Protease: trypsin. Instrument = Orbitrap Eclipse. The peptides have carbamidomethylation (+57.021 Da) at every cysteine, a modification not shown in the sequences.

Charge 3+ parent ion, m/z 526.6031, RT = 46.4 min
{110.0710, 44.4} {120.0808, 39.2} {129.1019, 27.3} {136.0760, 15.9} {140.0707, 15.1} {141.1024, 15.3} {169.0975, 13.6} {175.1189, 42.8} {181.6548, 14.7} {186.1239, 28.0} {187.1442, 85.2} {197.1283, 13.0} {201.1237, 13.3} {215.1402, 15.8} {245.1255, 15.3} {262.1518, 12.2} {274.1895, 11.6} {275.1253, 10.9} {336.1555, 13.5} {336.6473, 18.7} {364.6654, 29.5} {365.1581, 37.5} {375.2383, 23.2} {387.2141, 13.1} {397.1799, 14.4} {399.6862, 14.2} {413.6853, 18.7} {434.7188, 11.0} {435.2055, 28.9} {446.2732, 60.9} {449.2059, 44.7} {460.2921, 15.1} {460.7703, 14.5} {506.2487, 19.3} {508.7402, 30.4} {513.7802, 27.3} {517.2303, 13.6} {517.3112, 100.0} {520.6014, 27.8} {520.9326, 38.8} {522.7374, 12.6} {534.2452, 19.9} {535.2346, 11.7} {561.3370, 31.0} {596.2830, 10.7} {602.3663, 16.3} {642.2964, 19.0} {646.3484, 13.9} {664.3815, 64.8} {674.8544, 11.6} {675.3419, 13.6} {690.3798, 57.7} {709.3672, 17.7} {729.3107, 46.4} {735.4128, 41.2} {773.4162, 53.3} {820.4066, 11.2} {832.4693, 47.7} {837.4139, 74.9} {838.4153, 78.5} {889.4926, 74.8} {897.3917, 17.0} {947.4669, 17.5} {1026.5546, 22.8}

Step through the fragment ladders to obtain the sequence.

The neutral mass of the precursor (m/z 526.6031, 3+) is 1576.787 Da.

Beginning at water plus a proton (19.018), read the y ions from the C-terminus:
y1 175.1189: +156.1011 = R
y2 262.1518: +87.0329 = S
y3 375.2383: +113.0865 = L/I
y4 446.2732: +71.0349 = A
y5 517.3112: +71.0380 = A
y6 664.3815: +147.0703 = F
y7 735.4128: +71.0313 = A
y8 832.4693: +97.0565 = P
y9 889.4926: +57.0233 = G
y10 1026.5546: +137.0620 = H
MH+ - last y ion: 551.24 = a gap, left open

These singly charged ions give only part of the sequence: <gap 551.24>HGPAFAALSR. Each L may be isoleucine.

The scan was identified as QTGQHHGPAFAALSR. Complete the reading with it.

- QTGQH: calculated 551.245, observed 551.24
Whole peptide: calculated 1576.786 Da, measured 1576.787.

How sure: 0.99
Marked peaks:
immonium H: 110.0710
immonium F: 120.0808
PA-CO internal: 141.1024
PA internal: 169.0975
y1: 175.1189
LS internal: 201.1237
y2-NH3: 245.1255
y2: 262.1518
HH internal: 275.1253
b6-H2O(2+): 336.1555
b6-NH3(2+): 336.6473
b7-H2O(2+): 364.6654
b7-NH3(2+): 365.1581
y3: 375.2383
b4-H2O: 397.1799
b8-NH3(2+): 413.6853
y4: 446.2732
b9-NH3(2+): 449.2059
y10(2+): 513.7802
y5: 517.3112
precursor-H2O(3+): 520.6014
precursor-NH3(3+): 520.9326
b10-NH3(2+): 522.7374
b5-H2O: 534.2452
b5-NH3: 535.2346
y6: 664.3815
y13(2+): 674.8544
b7-NH3: 729.3107
y7: 735.4128
y8: 832.4693
y9: 889.4926
b9-NH3: 897.3917
y10: 1026.5546